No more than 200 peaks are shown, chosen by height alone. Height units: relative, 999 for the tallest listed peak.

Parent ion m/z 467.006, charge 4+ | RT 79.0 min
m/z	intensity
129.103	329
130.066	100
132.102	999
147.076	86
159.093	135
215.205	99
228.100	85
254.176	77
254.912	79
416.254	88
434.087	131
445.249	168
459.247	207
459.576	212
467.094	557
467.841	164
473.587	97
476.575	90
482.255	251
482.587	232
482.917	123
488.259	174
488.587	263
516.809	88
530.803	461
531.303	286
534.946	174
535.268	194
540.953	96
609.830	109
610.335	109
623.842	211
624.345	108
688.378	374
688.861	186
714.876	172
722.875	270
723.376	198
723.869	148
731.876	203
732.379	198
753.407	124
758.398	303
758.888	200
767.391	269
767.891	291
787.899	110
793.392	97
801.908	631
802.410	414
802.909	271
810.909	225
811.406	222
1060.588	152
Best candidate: SSKITHRIHWESASLL [very high, 99%]
Calculated monoisotopic mass: 1863.9955 Da
Share of listed intensity explained: 62%
Protein match: Complement C3 (C3, P01024)
Species: Homo sapiens
Order taken from the database: S2-I4, T5-H9
Peak assignments: {"132.102": "y(1)", "801.908": "b(14)-H2O 2+", "530.803": "b(9) 2+", "802.410": "b(14)-H2O 2+ iso1", "688.378": "b(11) 2+", "758.398": "b(13)-H2O 2+", "767.891": "b(13) 2+ iso1", "531.303": "b(9) 2+ iso1", "802.909": "b(14)-H2O 2+ iso2", "722.875": "b(12)-H2O 2+", "767.391": "b(13) 2+", "810.909": "b(14) 2+", "811.406": "b(14) 2+ iso1", "623.842": "b(10) 2+", "459.247": "b(11) 3+", "731.876": "b(12) 2+", "758.888": "b(13)-NH3 2+", "732.379": "b(12) 2+ iso1", "723.376": "b(12)-H2O 2+ iso1", "488.259": "b(12) 3+", "445.249": "y(15) 4+", "1060.588": "b(9)", "159.093": "immonium W", "624.345": "b(10) 2+ iso1", "540.953": "b(14) 3+", "416.254": "b(4)", "147.076": "a(2)"}

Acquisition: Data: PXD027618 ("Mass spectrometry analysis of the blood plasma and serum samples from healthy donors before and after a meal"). Sampled organism(s): Homo sapiens. Sample details: material: blood serum; clinical group: healthy; extract: endogenous peptides (below 10 kDa ultrafiltrate, C18 desalted). Protease: none. Analysis was carried out on Q Exactive HF.